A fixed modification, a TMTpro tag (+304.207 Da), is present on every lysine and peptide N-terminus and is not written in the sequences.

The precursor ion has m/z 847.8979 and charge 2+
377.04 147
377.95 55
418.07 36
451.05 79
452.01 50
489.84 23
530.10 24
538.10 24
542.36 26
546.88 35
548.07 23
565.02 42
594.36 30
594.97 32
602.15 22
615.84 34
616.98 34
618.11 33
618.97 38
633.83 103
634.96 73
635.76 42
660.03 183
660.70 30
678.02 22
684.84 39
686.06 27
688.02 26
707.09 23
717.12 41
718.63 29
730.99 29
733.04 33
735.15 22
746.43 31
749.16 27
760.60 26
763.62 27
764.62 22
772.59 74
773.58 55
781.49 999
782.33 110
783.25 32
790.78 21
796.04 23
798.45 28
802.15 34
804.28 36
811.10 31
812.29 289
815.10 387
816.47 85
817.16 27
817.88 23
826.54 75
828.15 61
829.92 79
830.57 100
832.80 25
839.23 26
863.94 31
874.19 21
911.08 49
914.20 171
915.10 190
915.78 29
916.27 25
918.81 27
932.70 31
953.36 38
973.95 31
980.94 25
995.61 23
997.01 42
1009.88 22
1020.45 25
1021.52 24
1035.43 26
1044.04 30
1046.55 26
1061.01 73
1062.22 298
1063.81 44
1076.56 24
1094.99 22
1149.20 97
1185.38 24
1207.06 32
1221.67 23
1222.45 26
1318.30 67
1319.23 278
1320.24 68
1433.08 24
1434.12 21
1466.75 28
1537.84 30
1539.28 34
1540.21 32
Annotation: 377.04: y3; 489.84: y4; 546.88: y5; 633.83: y6; 781.49: y7; 815.10: b4; 914.20: b5; 1318.30: b9; 616.98: y6-NH3; 1062.22: y10-H2O; 782.33: y7 isotope
Putative peptide: M(+15.99)YAEVFSGLNED
Chance of being right: 0.99
Error: -1.0 ppm
Share of listed intensity explained: 37%
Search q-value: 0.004
Residues the ladder does not order: M1-E4, N10-D12

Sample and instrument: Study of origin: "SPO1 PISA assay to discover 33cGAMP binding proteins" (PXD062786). Origin (species): Bacillus phage SPO1. Infected lysate plus ligand (200 µM) heated 48–58 °C; soluble fraction reduced, alkylated, precipitated, trypsin/LysC digested, TMTpro 16-plex labelled, pooled, high-pH fractionated (6); Orbitrap Eclipse with FAIMS, 180-min nanoLC, SPS-MS3 quantification. The sample was digested using trypsin. The instrument in this experiment was Orbitrap Eclipse; ions were fragmented by CID. Fragments were measured at unit resolution, so match them within 0.5 m/z.